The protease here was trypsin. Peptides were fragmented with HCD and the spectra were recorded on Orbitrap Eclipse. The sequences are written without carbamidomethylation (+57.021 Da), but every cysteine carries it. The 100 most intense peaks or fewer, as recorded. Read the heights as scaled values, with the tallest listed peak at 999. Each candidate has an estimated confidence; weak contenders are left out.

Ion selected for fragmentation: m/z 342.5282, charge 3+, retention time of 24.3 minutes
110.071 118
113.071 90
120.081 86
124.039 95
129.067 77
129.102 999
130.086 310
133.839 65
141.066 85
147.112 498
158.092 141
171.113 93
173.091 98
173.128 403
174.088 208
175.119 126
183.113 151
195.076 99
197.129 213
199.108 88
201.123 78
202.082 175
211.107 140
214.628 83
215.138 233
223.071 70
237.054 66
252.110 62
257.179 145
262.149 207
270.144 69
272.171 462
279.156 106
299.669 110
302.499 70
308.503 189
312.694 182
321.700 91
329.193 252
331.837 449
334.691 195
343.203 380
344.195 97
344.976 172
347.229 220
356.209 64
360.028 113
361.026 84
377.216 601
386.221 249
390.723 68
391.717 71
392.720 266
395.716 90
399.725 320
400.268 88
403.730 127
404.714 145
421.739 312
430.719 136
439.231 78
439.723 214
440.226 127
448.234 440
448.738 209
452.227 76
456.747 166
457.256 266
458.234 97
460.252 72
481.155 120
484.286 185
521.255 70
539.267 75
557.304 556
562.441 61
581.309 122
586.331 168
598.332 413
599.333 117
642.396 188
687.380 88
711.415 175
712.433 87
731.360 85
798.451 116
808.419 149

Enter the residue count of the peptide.
Number of residues: 9.

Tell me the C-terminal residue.
That is lysine (K).

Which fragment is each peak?
* 147.11 = y1
* 347.23 = y3
* 484.29 = y4
* 598.33 = y5
* 299.67 = y5^2
* 711.42 = y6
* 356.21 = y6^2
* 798.45 = y7
* 399.73 = y7^2
* 456.75 = y8^2
* 129.10 = y1-H2O
* 130.09 = y1-NH3
* 581.31 = y5-NH3
* 390.72 = y7-H2O^2
* 448.23 = y8-NH3^2
* 211.11 = b2-NH3
* 452.23 = internal SLNH
* 110.07 = immonium H
* 448.74 = y8-NH3^2 M+1
* 599.33 = y5 M+1

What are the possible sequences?
* INSLNHSIK, probability 99%
Another precursor seems to contribute: ELPTKEPGR (3+, m/z 342.86): y1 175.12, y3 329.19, y4 458.23, y5 586.33, y6 687.38